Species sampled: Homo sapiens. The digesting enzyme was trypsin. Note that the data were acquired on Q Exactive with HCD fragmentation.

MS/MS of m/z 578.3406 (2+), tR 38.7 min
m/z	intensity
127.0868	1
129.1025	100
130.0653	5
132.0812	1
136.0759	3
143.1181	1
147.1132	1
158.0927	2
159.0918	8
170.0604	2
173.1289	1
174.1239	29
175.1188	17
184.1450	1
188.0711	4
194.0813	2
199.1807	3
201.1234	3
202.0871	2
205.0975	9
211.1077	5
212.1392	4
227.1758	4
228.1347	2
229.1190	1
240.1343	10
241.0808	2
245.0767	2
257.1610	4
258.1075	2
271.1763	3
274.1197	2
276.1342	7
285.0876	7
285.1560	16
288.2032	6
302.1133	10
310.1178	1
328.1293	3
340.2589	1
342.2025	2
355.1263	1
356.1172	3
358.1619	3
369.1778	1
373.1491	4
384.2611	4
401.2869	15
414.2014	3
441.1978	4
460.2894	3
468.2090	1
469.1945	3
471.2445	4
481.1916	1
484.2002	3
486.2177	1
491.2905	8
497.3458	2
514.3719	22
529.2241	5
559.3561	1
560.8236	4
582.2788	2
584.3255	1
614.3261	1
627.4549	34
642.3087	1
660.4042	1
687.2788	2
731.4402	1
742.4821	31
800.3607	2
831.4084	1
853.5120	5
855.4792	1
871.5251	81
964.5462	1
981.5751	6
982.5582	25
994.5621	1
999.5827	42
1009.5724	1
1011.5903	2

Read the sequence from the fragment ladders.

The 2+ precursor ion, m/z 578.3406, has neutral mass 1154.667 Da.

Here is the y series, read from the C-terminus and starting from water plus a proton (19.018):
y1 175.1188: +156.1010 = R
y2 288.2032: +113.0844 = L/I
y3 401.2869: +113.0837 = L/I
y4 514.3719: +113.0850 = L/I
y5 627.4549: +113.0830 = L/I
y6 742.4821: +115.0272 = D
y7 871.5251: +129.0430 = E
y8 999.5827: +128.0576 = Q
From the last y ion to the intact peptide (MH+): 156.09 = V with the terminal +57.02

b ions: N-terminus first, starting mass one proton (1.007):
b2 285.1560: +284.1487 = a gap consistent with Q + R
b3 414.2014: +129.0454 = E
b4 529.2241: +115.0227 = D
b5 642.3087: +113.0846 = L/I

The assignment is [Carbamidomethyl]-VQEDIILLR, and calculation gives its mass as 1154.666 Da. These steps cannot tell L from I.

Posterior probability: 90%
Annotated peaks: a1 at 129.1025, y7 at 871.5251, y8 at 999.5827, y5 at 627.4549, y6 at 742.4821, y8-NH3 at 982.5582, y4 at 514.3719, y1 at 175.1188, b2 at 285.1560, y3 at 401.2869, y8-H2O++ at 491.2905, y2 at 288.2032, b4 at 529.2241, y7-H2O at 853.5120, int(II) at 227.1758, int(EDII) at 471.2445, y3-NH3 at 384.2611, a2 at 257.1610, int(EDI) at 358.1619, b3 at 414.2014, y2-NH3 at 271.1763, int(DI-CO) at 201.1234, int(II-CO) at 199.1807, int(QE) at 258.1075, int(DII) at 342.2025, y1-NH3 at 158.0927, int(ED) at 245.0767, y4-NH3 at 497.3458, b5 at 642.3087, int(DI) at 229.1190, int(QEDI) at 486.2177, int(IIL) at 340.2589